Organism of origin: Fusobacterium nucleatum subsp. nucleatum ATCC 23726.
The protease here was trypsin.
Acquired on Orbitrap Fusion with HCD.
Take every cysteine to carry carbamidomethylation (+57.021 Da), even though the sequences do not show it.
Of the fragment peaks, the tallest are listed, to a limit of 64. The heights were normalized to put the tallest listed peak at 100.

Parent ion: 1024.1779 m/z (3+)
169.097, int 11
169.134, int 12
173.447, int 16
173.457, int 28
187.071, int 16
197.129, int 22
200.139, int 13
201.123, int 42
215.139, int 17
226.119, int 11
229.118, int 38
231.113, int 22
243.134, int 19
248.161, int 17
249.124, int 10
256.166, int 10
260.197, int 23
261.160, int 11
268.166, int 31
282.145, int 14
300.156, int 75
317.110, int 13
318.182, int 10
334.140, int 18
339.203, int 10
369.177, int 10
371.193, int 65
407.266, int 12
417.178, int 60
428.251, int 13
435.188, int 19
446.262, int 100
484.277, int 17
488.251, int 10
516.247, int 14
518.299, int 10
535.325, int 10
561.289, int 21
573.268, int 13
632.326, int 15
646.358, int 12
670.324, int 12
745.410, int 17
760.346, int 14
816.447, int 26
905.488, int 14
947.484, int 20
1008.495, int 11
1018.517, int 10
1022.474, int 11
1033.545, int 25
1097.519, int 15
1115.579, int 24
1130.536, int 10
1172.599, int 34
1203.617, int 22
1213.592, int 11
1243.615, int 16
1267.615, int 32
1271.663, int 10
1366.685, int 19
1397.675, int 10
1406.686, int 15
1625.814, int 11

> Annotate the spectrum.
a2 at 201.123; b2 at 229.118; internal LAA at 256.166; y2 at 260.197; y4++ at 268.166; b3-H2O at 282.145; b3 at 300.156; b4 at 371.193; y3 at 407.266; b5 at 484.277; y4-NH3 at 518.299; y4 at 535.325; y5-NH3 at 646.358; y7 at 905.488; y9 at 1033.545; b11 at 1130.536; y11-CH4SO at 1203.617; b12 at 1243.615; y11 at 1267.615; y12 at 1366.685; b13 at 1406.686

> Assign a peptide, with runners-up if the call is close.
DLAAIAMSYGHIYVAQVSM[+15.9949]GANQQQFIK, 0.99
Probably mixed in: DAFTVGIVDDVTHTSLEVGPAMALADPTTK (3+, m/z 1024.51): b2 at 187.071; y2 at 248.161; b3 at 334.140; b4 at 435.188; y4 at 446.262; y5 at 561.289; y6 at 632.326; y7 at 745.410; y8 at 816.447; y9 at 947.484; y11 at 1115.579; y12 at 1172.599; y13 at 1271.663